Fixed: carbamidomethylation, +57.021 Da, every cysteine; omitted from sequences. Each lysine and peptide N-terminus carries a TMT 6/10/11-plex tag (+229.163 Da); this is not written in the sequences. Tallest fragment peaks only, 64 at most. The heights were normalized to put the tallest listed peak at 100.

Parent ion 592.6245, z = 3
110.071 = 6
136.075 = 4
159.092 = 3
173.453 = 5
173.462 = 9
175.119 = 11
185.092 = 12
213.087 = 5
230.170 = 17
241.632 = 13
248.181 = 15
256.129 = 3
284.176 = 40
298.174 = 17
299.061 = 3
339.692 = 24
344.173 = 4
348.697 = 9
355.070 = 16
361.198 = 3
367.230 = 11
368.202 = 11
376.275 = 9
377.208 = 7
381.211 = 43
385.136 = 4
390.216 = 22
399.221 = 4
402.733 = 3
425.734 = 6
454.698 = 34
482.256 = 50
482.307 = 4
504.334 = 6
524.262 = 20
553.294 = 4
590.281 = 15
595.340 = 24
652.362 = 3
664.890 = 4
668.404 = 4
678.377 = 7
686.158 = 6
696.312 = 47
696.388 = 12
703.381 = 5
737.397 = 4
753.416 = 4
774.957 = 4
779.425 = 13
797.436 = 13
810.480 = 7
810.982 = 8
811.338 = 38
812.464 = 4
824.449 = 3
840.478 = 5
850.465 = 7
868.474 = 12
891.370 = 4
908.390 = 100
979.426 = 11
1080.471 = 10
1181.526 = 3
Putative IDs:
- HDITTAPDGDYWR	99%
Mods: only the fixed ones
Molecular formula: C76[13C]4H115N20[15N]O25
Theoretical neutral mass: 1774.8478 Da
Matched intensity: 70%
Bonds covered: 11 of 12
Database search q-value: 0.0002
Organism: Homo sapiens
Observed mass: 1774.852 Da
Assigned peaks:
y7	908.39
b2	482.26
y5	696.31
y6	811.34
y7 2+	454.70
b4-H2O 2+	339.69
b3	595.34
b5-H2O 2+	390.22
y3	524.26
b3 2+	298.17
tag ion	230.17
b5-H2O	779.43
b2 2+	241.63
b5	797.44
b4	696.39
int(PD-CO)	185.09
b6	868.47
y1	175.12
y8	979.43
b1	367.23
y9	1080.47
b4 2+	348.70
b4-H2O	678.38
b6-H2O	850.47
immonium H	110.07
b6-H2O 2+	425.73
int(PD)	213.09
a6	840.48
immonium Y	136.08
int(PDGD)	385.14
y7-NH3	891.37
y2-NH3	344.17
b5 2+	399.22
immonium W	159.09
y10	1181.53
y2	361.20

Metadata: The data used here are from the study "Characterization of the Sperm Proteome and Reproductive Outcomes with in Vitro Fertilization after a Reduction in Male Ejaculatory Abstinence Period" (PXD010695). The sample is from Homo sapiens. Sample details: material: sperm from semen; clinical group: normal. The proteins were cleaved with trypsin. The peptide ions were fragmented by HCD; the mass spectrometer was Orbitrap Fusion.